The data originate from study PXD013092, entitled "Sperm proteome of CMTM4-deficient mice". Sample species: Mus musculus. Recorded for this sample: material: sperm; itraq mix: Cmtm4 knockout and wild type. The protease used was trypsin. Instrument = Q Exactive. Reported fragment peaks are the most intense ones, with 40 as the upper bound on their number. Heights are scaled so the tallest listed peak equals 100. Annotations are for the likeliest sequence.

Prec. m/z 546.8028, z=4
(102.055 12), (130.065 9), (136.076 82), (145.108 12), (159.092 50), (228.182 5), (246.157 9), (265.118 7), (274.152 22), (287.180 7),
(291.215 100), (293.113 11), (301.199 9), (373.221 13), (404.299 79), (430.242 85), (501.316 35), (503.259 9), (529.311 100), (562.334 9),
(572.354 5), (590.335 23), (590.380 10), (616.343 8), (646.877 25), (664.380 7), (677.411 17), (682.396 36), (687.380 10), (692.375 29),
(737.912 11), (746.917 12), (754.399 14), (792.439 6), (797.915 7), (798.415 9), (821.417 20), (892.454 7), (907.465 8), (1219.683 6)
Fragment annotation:
| m/z | ion |
|---|---|
| 291.22 | y1 +K(+144.10) |
| 404.30 | y2 +L |
| 590.38 | y3 +W |
| 677.41 | y4 +S |
| 792.44 | y5 +D |
| 907.47 | y6 +D |
| 590.34 | y7++ +K(+144.10) |
| 646.88 | y8++ +L |
| 682.40 | y9++ +A |
| 746.92 | y10++ +E |
| 274.15 | b1 +(+144.10)-E |
| 373.22 | b2 +V |
| 430.24 | b3 +G |
| 529.31 | b4 +V |
| 692.38 | b5 +Y |
| 821.42 | b6 +E |
| 892.45 | b7 +A |
| 754.40 | b11++ |
| 797.92 | b12++ +S |
| 287.18 | y3-NH3++ |
| 737.91 | y10-H2O++ |
| 246.16 | a1 |
| 501.32 | a4 |
| 664.38 | a5 |
| 265.12 | internal-YE-CO |
| 293.11 | internal-YE |
| 503.26 | internal-K(+144.10)DD |
| 572.35 | internal-ALK(+144.10)D |
| 616.34 | internal-LK(+144.10)DD |
| 102.06 | imm E |
| 136.08 | imm Y |
| 159.09 | imm W |
| 145.11 | tag ion |
| 798.42 | b12++ 13C |
Hits:
* (+144.10)-EVGVYEALK(+144.10)DDSWLK(+144.10) [secure]
Elemental formula: C92[13C]9H158N21[15N]3O29
Bond coverage: 14 of 14
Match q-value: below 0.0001
Source protein: Malate dehydrogenase, cytoplasmic (Mdh1, P14152)
Position in protein: 206-220
Organism: Mus musculus
Measured neutral mass: 2183.182 Da